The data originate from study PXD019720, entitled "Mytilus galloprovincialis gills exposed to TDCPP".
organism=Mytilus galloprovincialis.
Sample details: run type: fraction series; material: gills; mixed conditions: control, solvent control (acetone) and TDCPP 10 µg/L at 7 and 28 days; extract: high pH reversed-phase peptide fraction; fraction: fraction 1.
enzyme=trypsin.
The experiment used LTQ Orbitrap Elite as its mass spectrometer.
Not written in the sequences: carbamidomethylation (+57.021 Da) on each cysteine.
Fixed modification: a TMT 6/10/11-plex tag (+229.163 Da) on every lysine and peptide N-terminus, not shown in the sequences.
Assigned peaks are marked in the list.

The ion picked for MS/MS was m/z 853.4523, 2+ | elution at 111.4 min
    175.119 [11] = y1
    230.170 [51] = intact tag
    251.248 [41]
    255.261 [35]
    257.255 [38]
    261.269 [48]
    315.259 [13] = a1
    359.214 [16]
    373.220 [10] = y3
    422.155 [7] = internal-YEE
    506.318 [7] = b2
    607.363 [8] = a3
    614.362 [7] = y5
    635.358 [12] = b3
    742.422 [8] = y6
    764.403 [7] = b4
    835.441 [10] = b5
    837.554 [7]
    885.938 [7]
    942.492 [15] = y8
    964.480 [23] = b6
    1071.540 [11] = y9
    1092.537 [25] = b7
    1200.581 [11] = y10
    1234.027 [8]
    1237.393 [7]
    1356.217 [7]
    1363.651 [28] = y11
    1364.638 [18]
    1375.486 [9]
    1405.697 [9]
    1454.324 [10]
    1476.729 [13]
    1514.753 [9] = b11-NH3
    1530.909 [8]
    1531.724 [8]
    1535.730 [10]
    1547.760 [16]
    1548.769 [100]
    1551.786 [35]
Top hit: IYEEAEQIQPTR 0.99
PTMs: only the fixed ones; Calculated mass: 1704.8886 Da; Precursor error: +0.9 ppm; Bonds covered: 9 of 11; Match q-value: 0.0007; From protein: Dynein heavy chain, axonemal (MGAL_10B018576, A0A8B6FGA8); Location: 1046-1057; Observed mass: 1704.890 Da